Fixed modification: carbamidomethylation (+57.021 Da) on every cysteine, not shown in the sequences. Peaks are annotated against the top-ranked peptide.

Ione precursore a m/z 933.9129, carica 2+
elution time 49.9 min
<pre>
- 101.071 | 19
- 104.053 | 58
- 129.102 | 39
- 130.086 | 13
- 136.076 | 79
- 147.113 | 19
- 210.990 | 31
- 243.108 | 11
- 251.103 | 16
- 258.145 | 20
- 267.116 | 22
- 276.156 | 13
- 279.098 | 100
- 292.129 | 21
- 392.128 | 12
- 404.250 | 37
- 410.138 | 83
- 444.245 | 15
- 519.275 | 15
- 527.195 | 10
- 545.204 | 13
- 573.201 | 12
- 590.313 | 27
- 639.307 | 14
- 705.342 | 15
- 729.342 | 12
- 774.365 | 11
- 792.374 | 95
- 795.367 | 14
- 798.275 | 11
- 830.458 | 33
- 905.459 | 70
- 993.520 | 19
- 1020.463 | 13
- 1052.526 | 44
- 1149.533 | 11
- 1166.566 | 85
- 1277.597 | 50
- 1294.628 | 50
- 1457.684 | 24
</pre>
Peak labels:
- b2, 279.10
- y7, 792.37
- y10, 1166.57
- b3, 410.14
- immonium Y, 136.08
- y8, 905.46
- immonium M, 104.05
- y11-NH3, 1277.60
- y11, 1294.63
- y9, 1052.53
- y1-H2O, 129.10
- y3, 404.25
- y5, 590.31
- y12, 1457.68
- internal YQ, 292.13
- y2-H2O, 258.15
- immonium Q, 101.07
- y1, 147.11
- a2, 251.10
- y4, 519.28
- y6, 705.34
- y11-NH3 2+, 639.31
- y1-NH3, 130.09
- a4, 545.20
- y2, 276.16
- b3-H2O, 392.13
- b4, 573.20
- y12 2+, 729.34
- internal QN, 243.11
- y10-NH3, 1149.53
- y7-H2O, 774.37
- b6-NH3, 798.28
Best hit: YDMYQNFISDADKEK - 0.99
Molecular formula: C82H119N19O29S; Precursor mass error: -1.6 ppm; Precursor neutral mass: 1865.811 Da

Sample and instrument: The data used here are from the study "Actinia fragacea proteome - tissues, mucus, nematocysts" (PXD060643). Species sampled: Actinia fragacea. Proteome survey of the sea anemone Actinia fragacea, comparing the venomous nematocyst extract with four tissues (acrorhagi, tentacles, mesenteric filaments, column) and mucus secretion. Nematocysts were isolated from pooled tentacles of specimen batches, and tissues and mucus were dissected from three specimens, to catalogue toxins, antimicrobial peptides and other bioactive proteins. SDT lysis with sonication (tissues homogenised), FASP with trypsin digestion, C18 desalting; nano-LC-MS/MS on PepMap C18 column, Q Exactive HF, positive mode, data-dependent top-15 acquisition. Sample details: extract: SDT buffer protein extract, trypsin digest. Proteins were proteolysed with trypsin. MS instrument: Q Exactive HF | fragmentation: HCD.